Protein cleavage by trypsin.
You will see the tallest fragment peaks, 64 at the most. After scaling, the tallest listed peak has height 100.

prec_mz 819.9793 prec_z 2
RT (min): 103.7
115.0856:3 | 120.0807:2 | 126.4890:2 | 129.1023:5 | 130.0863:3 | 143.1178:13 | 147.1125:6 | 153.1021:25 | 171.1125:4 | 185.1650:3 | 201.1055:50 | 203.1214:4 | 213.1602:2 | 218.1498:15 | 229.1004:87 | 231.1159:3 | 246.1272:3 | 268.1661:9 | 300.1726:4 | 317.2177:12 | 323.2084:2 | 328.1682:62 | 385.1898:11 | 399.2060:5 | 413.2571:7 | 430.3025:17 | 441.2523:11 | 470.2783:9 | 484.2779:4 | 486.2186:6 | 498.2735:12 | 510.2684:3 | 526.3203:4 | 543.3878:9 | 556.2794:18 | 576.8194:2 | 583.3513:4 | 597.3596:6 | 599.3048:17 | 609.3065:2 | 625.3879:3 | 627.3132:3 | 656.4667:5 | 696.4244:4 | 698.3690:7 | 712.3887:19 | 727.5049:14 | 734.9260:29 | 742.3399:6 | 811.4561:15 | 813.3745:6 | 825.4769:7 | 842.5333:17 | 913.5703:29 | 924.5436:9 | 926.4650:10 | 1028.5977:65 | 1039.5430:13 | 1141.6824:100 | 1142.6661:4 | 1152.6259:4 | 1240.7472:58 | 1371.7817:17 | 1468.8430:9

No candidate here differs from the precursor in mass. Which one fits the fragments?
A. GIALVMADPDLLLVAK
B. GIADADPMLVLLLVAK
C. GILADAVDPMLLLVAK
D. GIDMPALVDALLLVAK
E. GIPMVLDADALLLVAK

Candidate E: GIPMVLDADALLLVAK. Ion types: b and y; matched: 9 for A, 9 for B, 9 for C, 11 for D and 19 for E.

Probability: 99%
Fragment matches: 129.10 (y1-H2O) | 130.09 (y1-NH3) | 143.12 (a2) | 147.11 (y1) | 153.10 (b2-H2O) | 171.11 (b2) | 185.17 (internal VL-CO) | 201.11 (internal PM-CO) | 203.12 (internal MV-CO) | 213.16 (internal VL) | 218.15 (y2) | 229.10 (internal PM) | 231.12 (internal MV) | 268.17 (b3) | 317.22 (y3) | 328.17 (internal PMV) | 399.21 (b4) | 413.26 (y8-NH3²⁺) | 430.30 (y4) | 441.25 (internal IPMV) | 470.28 (a5) | 498.27 (b5) | 543.39 (y5) | 556.28 (internal PMVLD) | 627.31 (internal PMVLDA) | 656.47 (y6) | 727.50 (y7) | 734.93 (y14²⁺) | 842.53 (y8) | 913.57 (y9) | 1028.60 (y10) | 1141.68 (y11) | 1240.75 (y12) | 1371.78 (y13) | 1468.84 (y14)